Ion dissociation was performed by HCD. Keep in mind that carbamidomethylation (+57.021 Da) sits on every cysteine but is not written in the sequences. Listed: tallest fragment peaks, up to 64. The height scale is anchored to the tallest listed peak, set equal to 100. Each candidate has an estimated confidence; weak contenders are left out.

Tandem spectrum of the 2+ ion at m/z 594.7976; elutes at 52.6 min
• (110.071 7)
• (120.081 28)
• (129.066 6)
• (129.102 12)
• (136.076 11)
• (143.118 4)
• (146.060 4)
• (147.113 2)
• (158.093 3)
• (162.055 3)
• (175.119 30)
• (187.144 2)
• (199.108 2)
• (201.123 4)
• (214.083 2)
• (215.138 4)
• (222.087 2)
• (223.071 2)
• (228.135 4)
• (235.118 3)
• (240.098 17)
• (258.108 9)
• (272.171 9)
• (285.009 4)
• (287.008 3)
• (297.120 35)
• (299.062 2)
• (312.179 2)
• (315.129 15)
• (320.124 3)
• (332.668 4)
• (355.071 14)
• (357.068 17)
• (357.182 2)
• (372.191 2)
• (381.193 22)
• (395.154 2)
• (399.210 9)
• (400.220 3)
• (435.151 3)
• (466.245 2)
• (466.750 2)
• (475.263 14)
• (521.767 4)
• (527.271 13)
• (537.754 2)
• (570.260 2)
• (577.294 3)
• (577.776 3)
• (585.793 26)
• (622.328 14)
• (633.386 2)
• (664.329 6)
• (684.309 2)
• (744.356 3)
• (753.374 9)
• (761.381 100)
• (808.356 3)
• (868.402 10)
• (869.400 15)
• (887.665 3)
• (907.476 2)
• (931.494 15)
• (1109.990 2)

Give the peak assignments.
175.12 (y1 +R), 312.18 (y2 +H), 399.21 (y3 +S), 527.27 (y4 +Q), 664.33 (y5 +H), 332.67 (y5²⁺), 761.38 (y6 +P), 381.19 (y6²⁺), 931.49 (y8 +GL), 466.25 (y8²⁺), 258.11 (b2 +EQ), 315.13 (b3 +G), 158.09 (y1-NH3), 744.36 (y6-NH3), 372.19 (y6-H2O²⁺), 521.77 (y9-NH3²⁺), 240.10 (b2-H2O), 297.12 (b3-H2O), 585.79 (prec-H2O²⁺), 235.12 (PH internal), 110.07 (immonium H), 466.75 (y8²⁺ isotope)

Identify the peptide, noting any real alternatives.
#1 EQGLPHQSHR: confident, 99%

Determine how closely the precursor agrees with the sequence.
The computed m/z is 594.7971; the error is therefore +0.9 ppm.

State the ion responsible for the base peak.
The signal at m/z 761.381 corresponds to y6, namely the last 6 residues (PHQSHR), charge 1+.

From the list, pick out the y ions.
y1, y2, y3, y4, y5, y6 and y8.

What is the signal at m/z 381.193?
m/z 381.193 is assigned as y6²⁺, that is, the last 6 residues (PHQSHR), charge 2+.